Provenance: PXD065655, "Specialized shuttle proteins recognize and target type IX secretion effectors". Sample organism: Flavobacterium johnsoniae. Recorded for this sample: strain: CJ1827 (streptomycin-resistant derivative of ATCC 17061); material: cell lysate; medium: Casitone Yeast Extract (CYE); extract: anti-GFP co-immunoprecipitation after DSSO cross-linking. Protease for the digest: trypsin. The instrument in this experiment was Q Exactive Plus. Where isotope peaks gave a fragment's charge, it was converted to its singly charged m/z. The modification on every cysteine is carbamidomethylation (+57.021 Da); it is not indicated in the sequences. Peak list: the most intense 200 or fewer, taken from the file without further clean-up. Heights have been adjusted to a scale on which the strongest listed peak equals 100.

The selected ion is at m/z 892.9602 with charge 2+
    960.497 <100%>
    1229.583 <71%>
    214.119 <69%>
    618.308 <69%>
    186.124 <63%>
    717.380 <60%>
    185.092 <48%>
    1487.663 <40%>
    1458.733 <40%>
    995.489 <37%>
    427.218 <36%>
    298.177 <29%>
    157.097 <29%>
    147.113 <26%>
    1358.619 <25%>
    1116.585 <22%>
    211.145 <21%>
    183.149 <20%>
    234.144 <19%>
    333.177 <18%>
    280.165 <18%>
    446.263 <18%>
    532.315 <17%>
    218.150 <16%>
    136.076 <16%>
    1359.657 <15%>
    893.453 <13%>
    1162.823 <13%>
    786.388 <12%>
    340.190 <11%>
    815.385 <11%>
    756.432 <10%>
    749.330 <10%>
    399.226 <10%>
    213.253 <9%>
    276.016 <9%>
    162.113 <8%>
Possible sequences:
1) NVLGGNNGVGSVVGDLDAK 99%
Modifications: none; Chemical formula: C74H125N23O28; Calculated mass: 1783.9064 Da; Precursor error: -0.3 ppm; Share of listed intensity explained: 50%; Bond coverage: 10 of 18; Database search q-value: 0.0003; Protein: Zinc protease (SAMN05444388_1068, A0A1M5PRW3); Precursor neutral mass: 1783.906 Da; Residues the ladder does not order: N1-V2, G4-N7, G8-V9, G10-V12, G14-D15
Ion assignments: {"147.113": "y(1)", "157.097": "int(GV)", "186.124": "a(2)", "214.119": "b(2)", "218.150": "y(2)", "333.177": "y(3)", "446.263": "y(4)", "618.308": "y(6)", "717.380": "y(7)", "960.497": "y(10)", "1116.585": "y(12)", "1458.733": "y(16)"}